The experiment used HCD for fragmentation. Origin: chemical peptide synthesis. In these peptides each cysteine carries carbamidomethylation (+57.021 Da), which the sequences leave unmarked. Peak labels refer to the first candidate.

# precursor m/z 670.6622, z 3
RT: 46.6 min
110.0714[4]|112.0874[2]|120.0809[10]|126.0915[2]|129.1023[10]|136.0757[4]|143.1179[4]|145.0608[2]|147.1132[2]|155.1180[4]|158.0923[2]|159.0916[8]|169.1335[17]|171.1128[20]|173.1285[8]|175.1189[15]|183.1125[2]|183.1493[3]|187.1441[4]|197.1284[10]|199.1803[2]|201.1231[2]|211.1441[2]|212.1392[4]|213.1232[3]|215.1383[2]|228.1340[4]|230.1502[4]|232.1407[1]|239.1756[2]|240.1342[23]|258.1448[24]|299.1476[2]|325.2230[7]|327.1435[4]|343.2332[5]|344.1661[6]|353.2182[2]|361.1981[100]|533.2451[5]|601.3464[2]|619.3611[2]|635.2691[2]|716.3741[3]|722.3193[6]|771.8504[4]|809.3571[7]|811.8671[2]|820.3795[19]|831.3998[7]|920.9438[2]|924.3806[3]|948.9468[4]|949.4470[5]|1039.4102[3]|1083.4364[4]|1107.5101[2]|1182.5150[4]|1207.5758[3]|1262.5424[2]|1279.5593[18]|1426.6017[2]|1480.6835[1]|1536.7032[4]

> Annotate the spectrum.
m/z 112.0874: immonium R-NH3
m/z 120.0809: immonium F
m/z 143.1179: a2
m/z 145.0608: internal-GS
m/z 158.0923: y1-NH3
m/z 159.0916: immonium W
m/z 169.1335: internal-PV-CO
m/z 171.1128: b2
m/z 173.1285: internal-SL-CO
m/z 175.1189: y1
m/z 183.1125: internal-SL-H2O
m/z 183.1493: internal-LP-CO
m/z 197.1284: internal-PV
m/z 201.1231: internal-SL
m/z 211.1441: internal-LP
m/z 230.1502: a3
m/z 240.1342: b3-H2O
m/z 258.1448: b3
m/z 353.2182: b4-H2O
m/z 361.1981: y2
m/z 533.2451: y4
m/z 601.3464: internal-PVFTR
m/z 716.3741: internal-PVFTRD
m/z 722.3193: y11 2+
m/z 771.8504: y12 2+
m/z 809.3571: y6
m/z 811.8671: y13-NH3 2+
m/z 820.3795: y13 2+
m/z 924.3806: y7
m/z 948.9468: y16 2+
m/z 949.4470: y16 2+ M+1
m/z 1039.4102: y8
m/z 1426.6017: y11-NH3

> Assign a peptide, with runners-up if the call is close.
LGSLPVFTRDDFEGDWR
Confidence: 0.99